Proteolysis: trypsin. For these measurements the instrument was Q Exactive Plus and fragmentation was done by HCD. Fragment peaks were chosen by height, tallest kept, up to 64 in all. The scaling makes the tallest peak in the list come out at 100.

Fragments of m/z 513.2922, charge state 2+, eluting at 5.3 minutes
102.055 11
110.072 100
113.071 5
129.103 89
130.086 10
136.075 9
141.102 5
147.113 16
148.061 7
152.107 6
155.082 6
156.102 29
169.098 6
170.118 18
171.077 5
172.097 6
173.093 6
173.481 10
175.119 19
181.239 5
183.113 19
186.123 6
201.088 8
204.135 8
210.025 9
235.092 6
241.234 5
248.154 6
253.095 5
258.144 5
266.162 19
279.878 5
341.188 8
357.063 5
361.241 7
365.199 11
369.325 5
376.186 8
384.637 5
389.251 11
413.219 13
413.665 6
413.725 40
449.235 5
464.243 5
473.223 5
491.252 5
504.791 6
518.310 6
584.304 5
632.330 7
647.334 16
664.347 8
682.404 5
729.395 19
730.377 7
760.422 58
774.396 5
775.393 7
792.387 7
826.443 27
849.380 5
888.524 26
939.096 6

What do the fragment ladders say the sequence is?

For the precursor at m/z 513.2922 in charge state 2+, the neutral mass is 1024.570 Da.

With water plus a proton (19.018) as the starting point, the y ladder from the C-terminus reads:
y1 175.119: +156.101 = R
y 389.251: +214.132 = possibly L/I + T (order not shown)
y 647.334: +258.083 = tentatively E + E
y 760.422: +113.088 = L/I
y 888.524: +128.102 = K
Gap between the last y ion and the whole peptide (MH+): 137.05 = H

From these steps alone: HKL[gap 258.083][gap 214.132]R. Each L may be isoleucine.

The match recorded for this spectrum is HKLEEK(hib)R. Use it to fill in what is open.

Gap 258.083 -> EE (258.085)
Gap 214.132 -> K(hib) (214.132)
The peptide's calculated mass is 1024.567 Da.

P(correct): 0.90
Interpreted peaks: y1 = 175.12; y2 = 389.25; y4 = 647.33; y5 = 760.42; y6 = 888.52; b2 = 266.16; b2-H2O = 248.15; int. EEK(hib) = 473.22; imm E = 102.06; imm H = 110.07